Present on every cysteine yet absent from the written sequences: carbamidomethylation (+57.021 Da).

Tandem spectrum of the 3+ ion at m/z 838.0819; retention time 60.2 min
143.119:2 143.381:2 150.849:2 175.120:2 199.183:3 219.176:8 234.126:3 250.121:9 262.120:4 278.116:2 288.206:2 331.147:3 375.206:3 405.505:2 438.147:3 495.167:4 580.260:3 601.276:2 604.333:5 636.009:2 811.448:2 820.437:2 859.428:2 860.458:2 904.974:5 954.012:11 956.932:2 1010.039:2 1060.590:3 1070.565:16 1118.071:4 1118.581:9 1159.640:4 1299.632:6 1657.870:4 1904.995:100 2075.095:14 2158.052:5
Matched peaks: no ion series assigned
Top candidate: unknown
Precursor neutral mass: 2511.224 Da

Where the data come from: The sample under study is from Homo sapiens. Conditions of this sample: material: laser-microdissected glomeruli (FFPE kidney biopsy); clinical group: dense deposit disease. Proteins were digested with trypsin.